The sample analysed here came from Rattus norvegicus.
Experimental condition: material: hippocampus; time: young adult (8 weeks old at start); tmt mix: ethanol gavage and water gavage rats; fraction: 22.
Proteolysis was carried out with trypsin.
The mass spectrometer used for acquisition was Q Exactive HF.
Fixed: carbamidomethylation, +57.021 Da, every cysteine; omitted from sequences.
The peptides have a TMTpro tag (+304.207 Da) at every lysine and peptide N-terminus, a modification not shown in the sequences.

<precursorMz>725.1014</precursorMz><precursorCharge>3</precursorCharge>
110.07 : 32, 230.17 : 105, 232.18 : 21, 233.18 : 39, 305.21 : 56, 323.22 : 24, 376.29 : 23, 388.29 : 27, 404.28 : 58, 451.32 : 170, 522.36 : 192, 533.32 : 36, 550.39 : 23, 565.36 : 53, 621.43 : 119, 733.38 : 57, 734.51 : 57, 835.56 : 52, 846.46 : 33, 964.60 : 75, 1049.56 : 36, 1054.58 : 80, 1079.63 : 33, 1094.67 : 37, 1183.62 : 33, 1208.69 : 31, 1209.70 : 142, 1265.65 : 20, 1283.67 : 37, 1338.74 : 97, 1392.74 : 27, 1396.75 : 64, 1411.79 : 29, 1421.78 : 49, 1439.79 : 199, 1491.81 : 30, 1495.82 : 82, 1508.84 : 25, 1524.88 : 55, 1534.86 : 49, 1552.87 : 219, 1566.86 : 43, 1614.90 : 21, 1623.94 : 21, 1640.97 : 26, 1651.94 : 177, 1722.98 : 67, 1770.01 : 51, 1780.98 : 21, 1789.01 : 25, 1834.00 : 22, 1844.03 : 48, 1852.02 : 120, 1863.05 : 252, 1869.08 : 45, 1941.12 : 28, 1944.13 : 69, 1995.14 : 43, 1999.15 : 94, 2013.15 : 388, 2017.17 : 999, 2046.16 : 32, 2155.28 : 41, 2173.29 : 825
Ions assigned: {"451.32": "y1 +K", "522.36": "y2 +A", "621.43": "y3 +V", "734.51": "y4 +L", "835.56": "y5 +T", "964.60": "y6 +E", "1079.63": "y7 +D", "1640.97": "y9 +KE", "1770.01": "y10 +E", "404.28": "b1 +V", "533.32": "b2 +E", "1094.67": "b4 +KE", "1209.70": "b5 +D", "1338.74": "b6 +E", "1439.79": "b7 +T", "1552.87": "b8 +L", "1651.94": "b9 +V", "1722.98": "b10 +A", "1623.94": "y9-NH3", "1421.78": "b7-H2O", "1534.86": "b8-H2O", "376.29": "a1", "1411.79": "a7", "1524.88": "a8", "2173.29": "precursor", "305.21": "cleaved tag"}
Candidates, best first: {"VEKEDETLVAK": "secure, 99%"}
Modifications: only the fixed ones; Molecular formula: C78[13C]21H168N16[15N]6O30; Calculated mass: 2172.2823 Da; Bond coverage: 9 of 10; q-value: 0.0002; Measured neutral mass: 2172.282 Da; Order taken from the database: K3-E4